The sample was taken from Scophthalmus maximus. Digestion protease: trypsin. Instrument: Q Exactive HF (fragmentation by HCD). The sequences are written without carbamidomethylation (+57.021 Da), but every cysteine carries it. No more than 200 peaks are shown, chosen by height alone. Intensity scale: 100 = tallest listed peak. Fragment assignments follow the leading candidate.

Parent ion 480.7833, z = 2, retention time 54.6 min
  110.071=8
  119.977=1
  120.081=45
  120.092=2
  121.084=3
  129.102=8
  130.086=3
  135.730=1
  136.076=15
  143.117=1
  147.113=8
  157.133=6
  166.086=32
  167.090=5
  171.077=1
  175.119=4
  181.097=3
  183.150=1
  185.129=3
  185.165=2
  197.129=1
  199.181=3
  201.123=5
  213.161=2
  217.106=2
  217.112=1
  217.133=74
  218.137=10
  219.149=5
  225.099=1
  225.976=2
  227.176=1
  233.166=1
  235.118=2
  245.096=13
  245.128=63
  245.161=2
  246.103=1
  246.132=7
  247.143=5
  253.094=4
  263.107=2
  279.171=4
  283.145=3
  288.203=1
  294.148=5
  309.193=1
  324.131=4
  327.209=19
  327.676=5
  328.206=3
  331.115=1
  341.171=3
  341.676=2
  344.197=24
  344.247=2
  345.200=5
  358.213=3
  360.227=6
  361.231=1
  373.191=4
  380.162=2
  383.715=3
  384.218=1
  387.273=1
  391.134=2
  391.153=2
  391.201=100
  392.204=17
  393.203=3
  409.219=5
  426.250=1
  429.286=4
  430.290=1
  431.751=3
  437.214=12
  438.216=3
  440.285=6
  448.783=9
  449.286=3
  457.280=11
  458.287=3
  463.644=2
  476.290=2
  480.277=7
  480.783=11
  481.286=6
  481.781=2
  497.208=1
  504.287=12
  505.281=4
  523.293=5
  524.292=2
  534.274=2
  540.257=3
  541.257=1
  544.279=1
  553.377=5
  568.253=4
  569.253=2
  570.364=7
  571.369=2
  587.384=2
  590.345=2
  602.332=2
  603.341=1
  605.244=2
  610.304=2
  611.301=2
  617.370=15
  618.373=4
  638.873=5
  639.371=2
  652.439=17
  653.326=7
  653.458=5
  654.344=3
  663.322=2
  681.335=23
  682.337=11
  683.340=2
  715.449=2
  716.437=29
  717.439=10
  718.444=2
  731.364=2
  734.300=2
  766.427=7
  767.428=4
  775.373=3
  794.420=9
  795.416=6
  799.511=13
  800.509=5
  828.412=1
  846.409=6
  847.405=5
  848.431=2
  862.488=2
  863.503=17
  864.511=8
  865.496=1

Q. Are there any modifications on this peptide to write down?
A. Yes, it carries oxidation on M7.

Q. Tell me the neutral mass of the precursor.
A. First m/z − 1.00728, then × 2: 959.552 Da.

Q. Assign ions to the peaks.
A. y1 = 147.11, y2 = 294.15, y3 = 391.20, y4 = 504.29, y5 = 617.37, y6 = 716.44, y7 = 863.50, b2 = 245.13, b3 = 344.20, b4 = 457.28, b5 = 570.36, y1-H2O = 129.10, y1-NH3 = 130.09, y3-H2O = 373.19, y4-CH4SO = 440.29, y6-CH4SO = 652.44, y7-CH4SO = 799.51, a2 = 217.13, a4 = 429.29, precursor-CH4SO++ = 448.78, precursor++ = 480.78, internal VI-CO = 185.17, internal II-CO = 199.18, internal VI = 213.16, internal FV-CO = 219.15, internal II = 227.18, internal PM(ox) = 245.10, internal FV = 247.14, internal FVI = 360.23, immonium F = 120.08, immonium F 13C = 121.08, a2 13C = 218.14, b2 13C = 246.13, b3 13C = 345.20, internal FVI 13C = 361.23, y3 13C = 392.20, y3 13C2 = 393.20, a4 13C = 430.29, precursor-CH4SO++ 13C = 449.29, b4 13C = 458.29, precursor++ 13C = 481.29, b5 13C = 571.37, y5 13C = 618.37, y6 13C = 717.44, y6 13C2 = 718.44, y7-CH4SO 13C = 800.51, y7 13C = 864.51

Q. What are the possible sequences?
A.
#1 PFVIIPM(ox)K - 99%

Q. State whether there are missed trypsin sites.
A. No.